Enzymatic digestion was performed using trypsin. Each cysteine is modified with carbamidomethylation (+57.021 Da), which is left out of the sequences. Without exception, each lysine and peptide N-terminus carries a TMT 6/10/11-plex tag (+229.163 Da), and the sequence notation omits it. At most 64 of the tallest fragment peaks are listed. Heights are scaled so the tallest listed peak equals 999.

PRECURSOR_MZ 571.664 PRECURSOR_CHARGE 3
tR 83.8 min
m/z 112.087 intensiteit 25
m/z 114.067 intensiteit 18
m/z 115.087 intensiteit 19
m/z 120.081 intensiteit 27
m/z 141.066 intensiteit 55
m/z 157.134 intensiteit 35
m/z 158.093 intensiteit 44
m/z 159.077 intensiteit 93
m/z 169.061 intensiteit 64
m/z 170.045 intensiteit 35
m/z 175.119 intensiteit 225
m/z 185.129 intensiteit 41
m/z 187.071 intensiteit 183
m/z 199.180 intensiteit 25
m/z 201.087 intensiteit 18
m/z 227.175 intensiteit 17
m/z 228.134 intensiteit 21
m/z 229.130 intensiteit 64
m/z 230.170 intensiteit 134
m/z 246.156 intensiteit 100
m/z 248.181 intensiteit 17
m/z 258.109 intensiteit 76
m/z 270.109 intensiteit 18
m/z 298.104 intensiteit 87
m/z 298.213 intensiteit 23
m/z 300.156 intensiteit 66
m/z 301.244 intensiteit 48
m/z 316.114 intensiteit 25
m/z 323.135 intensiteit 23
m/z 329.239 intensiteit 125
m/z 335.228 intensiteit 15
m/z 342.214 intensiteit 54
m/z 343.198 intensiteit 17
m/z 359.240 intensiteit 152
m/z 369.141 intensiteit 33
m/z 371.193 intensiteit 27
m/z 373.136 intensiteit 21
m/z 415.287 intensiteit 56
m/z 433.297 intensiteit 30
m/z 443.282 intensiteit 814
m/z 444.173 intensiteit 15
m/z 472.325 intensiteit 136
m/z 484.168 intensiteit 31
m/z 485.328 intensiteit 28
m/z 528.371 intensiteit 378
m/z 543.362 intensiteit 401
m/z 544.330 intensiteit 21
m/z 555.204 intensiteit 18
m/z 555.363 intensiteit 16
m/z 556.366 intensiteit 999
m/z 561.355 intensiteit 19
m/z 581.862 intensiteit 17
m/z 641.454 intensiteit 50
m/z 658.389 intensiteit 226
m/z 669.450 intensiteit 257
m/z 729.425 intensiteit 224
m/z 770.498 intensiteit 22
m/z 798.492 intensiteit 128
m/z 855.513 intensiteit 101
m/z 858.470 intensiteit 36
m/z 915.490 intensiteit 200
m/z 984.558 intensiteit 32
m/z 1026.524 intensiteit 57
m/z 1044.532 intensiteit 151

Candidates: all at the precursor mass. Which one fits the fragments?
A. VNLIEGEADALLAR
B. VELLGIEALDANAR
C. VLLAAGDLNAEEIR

The peptide is VNLIEGEADALLAR (A).

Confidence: 0.99
Peak assignments: b3 at 556.366; b2 at 443.282; y5 at 543.362; a3 at 528.371; b4 at 669.450; y6 at 658.389; y1 at 175.119; y7 at 729.425; y9 at 915.490; int(EG) at 187.071; y3 at 359.240; y10 at 1044.532; y4 at 472.325; whole tag at 230.170; b5 at 798.492; b1 at 329.239; b6 at 855.513; y2 at 246.156; int(EG-CO) at 159.077; int(EGE-H2O) at 298.104; int(GEA) at 258.109; int(IEG) at 300.156; int(EG-H2O) at 169.061; y2-NH3 at 229.130; y10-H2O at 1026.524; a2 at 415.287; y3-NH3 at 342.214; a4 at 641.454; a1 at 301.244; y1-NH3 at 158.093; int(AL) at 185.129; y8 at 858.470; int(AL-CO) at 157.134; b7 at 984.558; int(ADAL) at 371.193; int(EGE) at 316.114; int(LI-CO) at 199.180; immonium R-NH3 at 112.087; int(ALL) at 298.213; a5 at 770.498; int(NL) at 228.134; int(GEAD) at 373.136; int(EA) at 201.087; int(LI) at 227.175